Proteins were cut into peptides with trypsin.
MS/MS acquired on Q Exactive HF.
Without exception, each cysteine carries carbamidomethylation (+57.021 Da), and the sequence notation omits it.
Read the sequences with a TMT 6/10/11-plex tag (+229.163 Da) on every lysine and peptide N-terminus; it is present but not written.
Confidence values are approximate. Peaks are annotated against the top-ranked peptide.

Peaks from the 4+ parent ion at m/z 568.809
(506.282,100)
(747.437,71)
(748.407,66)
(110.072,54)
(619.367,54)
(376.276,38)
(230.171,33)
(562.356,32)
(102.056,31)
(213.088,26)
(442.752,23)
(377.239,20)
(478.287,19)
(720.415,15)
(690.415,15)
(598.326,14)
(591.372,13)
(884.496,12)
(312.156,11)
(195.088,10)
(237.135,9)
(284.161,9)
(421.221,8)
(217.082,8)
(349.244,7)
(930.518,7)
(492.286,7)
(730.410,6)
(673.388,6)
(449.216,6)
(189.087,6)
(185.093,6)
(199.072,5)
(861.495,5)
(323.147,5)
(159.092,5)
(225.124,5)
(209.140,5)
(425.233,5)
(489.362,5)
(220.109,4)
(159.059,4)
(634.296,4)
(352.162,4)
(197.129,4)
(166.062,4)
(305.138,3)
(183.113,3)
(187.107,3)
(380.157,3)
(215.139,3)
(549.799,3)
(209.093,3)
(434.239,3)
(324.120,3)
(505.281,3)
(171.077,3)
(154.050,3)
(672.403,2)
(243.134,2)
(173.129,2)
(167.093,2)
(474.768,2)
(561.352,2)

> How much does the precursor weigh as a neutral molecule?
The expression (m/z − 1.00728) × 4 evaluates to 2271.207 Da.

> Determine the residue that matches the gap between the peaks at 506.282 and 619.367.
Peak-to-peak difference 113.085; matches leucine or isoleucine (L/I), residue mass 113.084.

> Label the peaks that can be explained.
y1 376.276
y2 562.356
y3 690.415
y4 747.437
y5 884.496
y5(2+) 442.752
y6(2+) 492.286
y7(2+) 549.799
y8(2+) 598.326
b1 377.239
b2 506.282
b3 619.367
b4 748.407
b5 861.495
y3-H2O 672.403
y3-NH3 673.388
y5-NH3(2+) 434.239
b6-H2O 930.518
a1 349.244
a2 478.287
a3 591.372
a4 720.415
int(HG-CO) 167.093
int(PD-CO) 185.093
int(SE-CO) 189.087
int(HG) 195.088
int(SE-H2O) 199.072
int(VH-CO) 209.140
int(PD) 213.088
int(EI-CO) 215.139
int(SE) 217.082
int(EI-H2O) 225.124
int(VH) 237.135
int(EI) 243.134
int(PDV) 312.156
int(HGQ) 323.147
int(DVH) 352.162
int(PDVH) 449.216
int(PDVHGQ) 634.296
E immonium 102.056
H immonium 110.072
W immonium 159.092
cleaved tag 230.171

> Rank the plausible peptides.
FEIELSEPDVHGQWK - near certain, 99%